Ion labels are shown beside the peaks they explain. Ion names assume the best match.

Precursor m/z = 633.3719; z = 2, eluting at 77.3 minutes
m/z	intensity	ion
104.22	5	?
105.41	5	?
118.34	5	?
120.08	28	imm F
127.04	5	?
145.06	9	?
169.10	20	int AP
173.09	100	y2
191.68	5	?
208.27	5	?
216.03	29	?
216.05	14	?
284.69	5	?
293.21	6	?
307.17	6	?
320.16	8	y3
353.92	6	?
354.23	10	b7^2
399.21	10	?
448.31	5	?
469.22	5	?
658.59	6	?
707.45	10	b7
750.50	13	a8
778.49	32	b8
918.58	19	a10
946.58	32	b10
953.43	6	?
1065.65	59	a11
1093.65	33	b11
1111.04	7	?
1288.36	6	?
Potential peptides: {"RLIPGVAAPAFPG": "80%"}
Precursor neutral mass: 1264.729 Da

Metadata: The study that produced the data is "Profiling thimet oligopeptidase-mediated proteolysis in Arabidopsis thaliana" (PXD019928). organism=Arabidopsis thaliana. The sample: strain: Col-0; material: leaf (rosette); time: 6 weeks; extract: TCA/acetone extract, SCX peptide enrichment. Proteolysis: trypsin. Measurements were performed with Q Exactive HF-X as the instrument.